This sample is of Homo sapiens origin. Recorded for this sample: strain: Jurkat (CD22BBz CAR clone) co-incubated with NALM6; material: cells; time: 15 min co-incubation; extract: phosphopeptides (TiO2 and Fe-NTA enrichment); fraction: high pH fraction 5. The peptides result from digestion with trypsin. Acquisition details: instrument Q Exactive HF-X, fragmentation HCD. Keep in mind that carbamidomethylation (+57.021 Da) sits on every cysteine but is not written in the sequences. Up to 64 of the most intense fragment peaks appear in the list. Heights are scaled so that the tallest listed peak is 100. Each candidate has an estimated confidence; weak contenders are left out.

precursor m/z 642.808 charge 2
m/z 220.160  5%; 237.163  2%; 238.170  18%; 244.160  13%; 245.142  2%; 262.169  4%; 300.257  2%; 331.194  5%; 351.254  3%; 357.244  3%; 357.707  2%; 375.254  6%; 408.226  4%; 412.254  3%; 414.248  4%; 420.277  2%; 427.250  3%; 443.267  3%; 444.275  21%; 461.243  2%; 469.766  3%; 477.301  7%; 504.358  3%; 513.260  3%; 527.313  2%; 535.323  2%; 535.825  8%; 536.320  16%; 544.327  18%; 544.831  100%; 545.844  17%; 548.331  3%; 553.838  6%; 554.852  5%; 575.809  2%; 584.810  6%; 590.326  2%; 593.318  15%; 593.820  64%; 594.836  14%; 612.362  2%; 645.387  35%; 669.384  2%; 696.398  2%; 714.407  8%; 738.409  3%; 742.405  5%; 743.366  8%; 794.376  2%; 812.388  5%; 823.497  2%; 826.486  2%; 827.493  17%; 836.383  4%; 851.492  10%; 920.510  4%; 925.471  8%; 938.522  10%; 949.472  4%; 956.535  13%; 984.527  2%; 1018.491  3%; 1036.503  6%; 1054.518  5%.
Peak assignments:
| m/z | ion |
|---|---|
| 238.170 | y2 |
| 351.254 | y3 |
| 743.366 | y7 |
| 262.169 | b2 |
| 375.254 | b3 |
| 220.160 | y2-H2O |
| 420.277 | y4-H3PO4 |
| 477.301 | y5-H3PO4 |
| 548.331 | y6-H3PO4 |
| 645.387 | y7-H3PO4 |
| 812.388 | y8-H3PO4 |
| 925.471 | y9-H3PO4 |
| 1054.518 | y10-H3PO4 |
| 244.160 | b2-H2O |
| 245.142 | b2-NH3 |
| 357.244 | b3-H2O |
| 444.275 | b4-H3PO4 |
| 612.362 | b6-H3PO4 |
| 669.384 | b7-H3PO4 |
| 836.383 | b8-H3PO4 |
| 949.472 | b9-H3PO4 |
| 1036.503 | b10-H3PO4 |
| 593.820 | p-H3PO4++ |
Proposed sequence: K[Label:2H(4)]ELS[Phospho]PAGS[Phospho]ISK[Label:2H(4)] (prob. 0.99)
Modified residues: a SILAC label on K1, phosphorylation on S4, phosphorylation on S8 and a SILAC label on K11; Molecular formula: C48H79[2H]8N13O23P2; Matched intensity: 41%; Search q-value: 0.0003; From protein: Poly(A)-specific ribonuclease PARN (PARN, O95453); Position in protein: 616-626; Species: Homo sapiens; Precursor neutral mass: 1283.601 Da; Order not fixed by the main ion series: K1-E2, P5-S8, S10-K11